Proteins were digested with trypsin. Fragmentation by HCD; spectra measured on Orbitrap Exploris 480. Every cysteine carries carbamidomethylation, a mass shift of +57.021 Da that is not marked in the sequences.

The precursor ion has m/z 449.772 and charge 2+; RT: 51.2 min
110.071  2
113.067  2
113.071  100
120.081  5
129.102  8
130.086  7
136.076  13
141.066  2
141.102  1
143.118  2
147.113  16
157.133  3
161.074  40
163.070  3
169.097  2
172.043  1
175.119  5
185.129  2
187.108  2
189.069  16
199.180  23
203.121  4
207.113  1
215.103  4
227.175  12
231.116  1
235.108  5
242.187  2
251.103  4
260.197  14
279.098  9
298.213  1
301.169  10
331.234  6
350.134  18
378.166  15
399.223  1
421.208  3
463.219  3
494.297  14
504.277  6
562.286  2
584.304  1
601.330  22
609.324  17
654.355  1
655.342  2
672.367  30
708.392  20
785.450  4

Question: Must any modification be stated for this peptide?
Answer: No, none.

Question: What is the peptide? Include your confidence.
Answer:
* LIAPSIER (99%)

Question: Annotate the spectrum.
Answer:
672.367: y6
199.180: a2
601.330: y5
227.175: b2
301.169: y5^2+
504.277: y4
175.119: y1
785.450: y7
655.342: y6-NH3
584.304: y5-NH3
654.355: y6-H2O
298.213: b3